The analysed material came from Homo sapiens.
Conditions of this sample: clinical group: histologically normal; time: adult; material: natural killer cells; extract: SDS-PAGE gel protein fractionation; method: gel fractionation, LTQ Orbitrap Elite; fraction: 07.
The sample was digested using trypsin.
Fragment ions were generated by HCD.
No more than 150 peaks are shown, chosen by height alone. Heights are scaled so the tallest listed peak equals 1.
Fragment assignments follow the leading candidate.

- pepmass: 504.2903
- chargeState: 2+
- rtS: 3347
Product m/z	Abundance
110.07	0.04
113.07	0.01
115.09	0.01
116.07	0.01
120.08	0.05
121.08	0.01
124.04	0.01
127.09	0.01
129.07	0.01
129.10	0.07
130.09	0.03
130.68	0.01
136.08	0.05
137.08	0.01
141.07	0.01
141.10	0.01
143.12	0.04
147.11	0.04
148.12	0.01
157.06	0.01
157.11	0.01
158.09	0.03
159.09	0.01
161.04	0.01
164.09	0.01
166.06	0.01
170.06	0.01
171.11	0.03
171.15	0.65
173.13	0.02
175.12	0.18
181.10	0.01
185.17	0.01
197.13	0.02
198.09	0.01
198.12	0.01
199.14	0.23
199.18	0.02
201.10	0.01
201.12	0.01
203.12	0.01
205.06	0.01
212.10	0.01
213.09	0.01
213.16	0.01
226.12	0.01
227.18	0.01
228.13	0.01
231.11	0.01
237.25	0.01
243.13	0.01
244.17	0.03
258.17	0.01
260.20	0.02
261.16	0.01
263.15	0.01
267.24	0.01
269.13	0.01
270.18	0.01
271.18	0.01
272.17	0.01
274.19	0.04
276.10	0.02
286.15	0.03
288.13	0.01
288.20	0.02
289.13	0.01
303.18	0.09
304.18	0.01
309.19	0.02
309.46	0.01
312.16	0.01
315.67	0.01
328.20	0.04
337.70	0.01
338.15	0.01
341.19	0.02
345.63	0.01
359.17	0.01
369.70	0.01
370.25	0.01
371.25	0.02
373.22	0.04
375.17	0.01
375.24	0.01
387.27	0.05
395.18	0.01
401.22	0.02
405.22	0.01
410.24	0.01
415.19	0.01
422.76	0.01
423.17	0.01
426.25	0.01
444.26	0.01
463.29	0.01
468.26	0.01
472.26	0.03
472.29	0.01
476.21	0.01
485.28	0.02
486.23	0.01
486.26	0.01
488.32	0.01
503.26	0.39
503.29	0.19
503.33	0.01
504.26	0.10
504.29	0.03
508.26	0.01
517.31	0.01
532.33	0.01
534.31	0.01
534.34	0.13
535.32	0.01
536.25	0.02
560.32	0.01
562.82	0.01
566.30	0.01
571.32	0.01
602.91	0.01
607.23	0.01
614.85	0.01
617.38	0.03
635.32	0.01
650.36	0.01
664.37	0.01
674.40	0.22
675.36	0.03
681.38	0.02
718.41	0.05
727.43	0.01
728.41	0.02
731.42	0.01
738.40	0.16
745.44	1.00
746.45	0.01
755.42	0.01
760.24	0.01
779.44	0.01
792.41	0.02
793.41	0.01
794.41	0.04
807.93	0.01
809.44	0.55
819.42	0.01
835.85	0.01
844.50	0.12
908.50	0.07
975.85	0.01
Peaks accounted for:
ion	m/z
y1 +R	175.12
y2 +V	274.19
y3 +L	387.27
y4 +F	534.34
y5 +M(ox)	681.38
y5++	341.19
y6 +G	738.40
y6++	369.70
y7 +A	809.44
y7++	405.22
y8 +V	908.50
b2 +VV	199.14
b3 +A	270.18
y1-H2O	157.11
y1-NH3	158.09
y3-NH3	370.25
y4-NH3	517.31
y5-CH4SO	617.38
y6-CH4SO	674.40
y6-CH4SO++	337.70
y7-CH4SO	745.44
y7-NH3	792.41
y7-CH4SO++	373.22
y8-CH4SO	844.50
b4-H2O	309.19
a2	171.15
precursor-CH4SO++	472.29
precursor++	504.29
internal AG	129.07
internal VA-CO	143.12
internal VA	171.11
internal LV-CO	185.17
internal GM(ox)	205.06
internal LV	213.16
internal VAG	228.13
internal FL	261.16
internal AGM(ox)	276.10
internal VAGM(ox)	375.17
internal AGM(ox)F	423.17
immonium F	120.08
immonium F isotope	121.08
y7-CH4SO isotope	746.45
y7-NH3 isotope	793.41
Suggested sequence: VVAGM(ox)FLVR, very strong, 99%
Molecular formula: C46H78N12O11S; Theoretical neutral mass: 1006.5634 Da; Precursor mass error: +2.7 ppm; Backbone bonds with an ion: 8 of 8; Residues the ladder does not order: none